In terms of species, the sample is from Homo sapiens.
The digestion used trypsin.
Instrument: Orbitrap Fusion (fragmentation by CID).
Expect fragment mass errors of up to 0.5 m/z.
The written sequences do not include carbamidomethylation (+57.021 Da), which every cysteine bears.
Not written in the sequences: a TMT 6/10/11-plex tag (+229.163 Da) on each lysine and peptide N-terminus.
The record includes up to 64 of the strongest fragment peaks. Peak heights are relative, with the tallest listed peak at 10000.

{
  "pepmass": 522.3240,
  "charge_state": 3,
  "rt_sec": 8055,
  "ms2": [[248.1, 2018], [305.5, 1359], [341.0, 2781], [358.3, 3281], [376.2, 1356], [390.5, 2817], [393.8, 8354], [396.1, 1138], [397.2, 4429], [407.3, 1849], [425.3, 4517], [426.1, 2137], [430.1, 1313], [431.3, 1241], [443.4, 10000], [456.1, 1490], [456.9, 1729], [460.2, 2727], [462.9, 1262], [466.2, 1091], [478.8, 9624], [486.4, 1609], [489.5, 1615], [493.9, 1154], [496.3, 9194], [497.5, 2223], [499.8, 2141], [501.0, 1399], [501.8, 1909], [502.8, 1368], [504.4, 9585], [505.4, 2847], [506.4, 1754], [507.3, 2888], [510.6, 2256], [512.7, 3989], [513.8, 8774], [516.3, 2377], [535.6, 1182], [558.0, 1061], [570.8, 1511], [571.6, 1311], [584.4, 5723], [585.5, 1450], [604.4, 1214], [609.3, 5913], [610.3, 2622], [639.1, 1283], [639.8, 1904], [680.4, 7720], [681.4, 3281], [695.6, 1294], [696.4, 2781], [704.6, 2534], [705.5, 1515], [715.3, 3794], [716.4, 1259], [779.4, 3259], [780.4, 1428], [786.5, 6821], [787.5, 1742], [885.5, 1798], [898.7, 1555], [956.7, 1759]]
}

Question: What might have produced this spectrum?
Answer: LIQMAVALAHIR
Assignment confidence: firm

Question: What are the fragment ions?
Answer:
425.3	y3
496.3	y4
609.3	y5
680.4	y6
779.4	y7
390.5	y7^2+
584.4	b3
715.3	b4
786.5	b5
885.5	b6
443.4	b6^2+
478.8	b7^2+
535.6	b8^2+
570.8	b9^2+
639.8	b10^2+
696.4	b11^2+
497.5	y4 isotope
585.5	b3 isotope
610.3	y5 isotope
681.4	y6 isotope
716.4	b4 isotope
780.4	y7 isotope
787.5	b5 isotope

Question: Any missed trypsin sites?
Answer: None present.

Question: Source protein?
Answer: 2',5'-phosphodiesterase 12 (PDE12, Q6L8Q7), residues 468 to 479.

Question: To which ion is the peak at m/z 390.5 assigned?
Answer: The ion observed at m/z 390.5 is y7^2+. It represents the last 7 residues (VALAHIR), charge 2+.